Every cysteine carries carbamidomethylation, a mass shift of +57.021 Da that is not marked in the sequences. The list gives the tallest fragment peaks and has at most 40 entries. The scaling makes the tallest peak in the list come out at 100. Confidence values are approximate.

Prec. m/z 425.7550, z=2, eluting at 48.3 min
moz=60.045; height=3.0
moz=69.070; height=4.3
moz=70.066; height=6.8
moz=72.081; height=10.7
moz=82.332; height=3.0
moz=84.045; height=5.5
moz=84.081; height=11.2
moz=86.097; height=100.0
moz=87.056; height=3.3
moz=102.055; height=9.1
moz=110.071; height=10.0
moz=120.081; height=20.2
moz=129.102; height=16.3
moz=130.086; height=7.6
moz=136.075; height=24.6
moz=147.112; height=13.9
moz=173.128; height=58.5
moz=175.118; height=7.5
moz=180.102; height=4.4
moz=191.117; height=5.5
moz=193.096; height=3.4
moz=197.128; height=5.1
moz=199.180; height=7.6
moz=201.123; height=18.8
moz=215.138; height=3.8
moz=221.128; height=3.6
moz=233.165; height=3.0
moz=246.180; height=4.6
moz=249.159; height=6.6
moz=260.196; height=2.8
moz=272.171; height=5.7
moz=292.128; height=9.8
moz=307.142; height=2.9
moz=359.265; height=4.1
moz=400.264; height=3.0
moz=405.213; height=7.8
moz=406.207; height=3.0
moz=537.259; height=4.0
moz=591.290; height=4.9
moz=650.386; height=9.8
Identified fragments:
| m/z | ion |
|---|---|
| 147.112 | y1 |
| 246.180 | y2 |
| 359.265 | y3 |
| 650.386 | y5 |
| 201.123 | b2 |
| 129.102 | y1-H2O |
| 130.086 | y1-NH3 |
| 60.045 | a1 |
| 173.128 | a2 |
| 292.128 | internal-YQ |
| 405.213 | internal-LYQ |
| 72.081 | imm V |
| 84.045 | imm Q-NH3 |
| 84.081 | imm K-NH3 |
| 86.097 | imm L/I |
| 136.075 | imm Y |
Peptide call: SLYQLVK
Est. probability: 0.98
Modified residues: none; Chemical formula: C40H67N9O11; Mass error: -0.7 ppm; Matched intensity: 70%; Bond coverage: 4 of 6; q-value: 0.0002; Source protein: Probable arginine--tRNA ligase, cytoplasmic (A0A7M7IXC8); Protein positions: 29-35; Order taken from the database: S1-L2, Y3-Q4

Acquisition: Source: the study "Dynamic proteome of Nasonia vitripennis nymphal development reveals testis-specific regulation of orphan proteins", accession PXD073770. Material from Nasonia vitripennis was analysed. Proteins were digested with trypsin. The measurements were made on Q Exactive HF.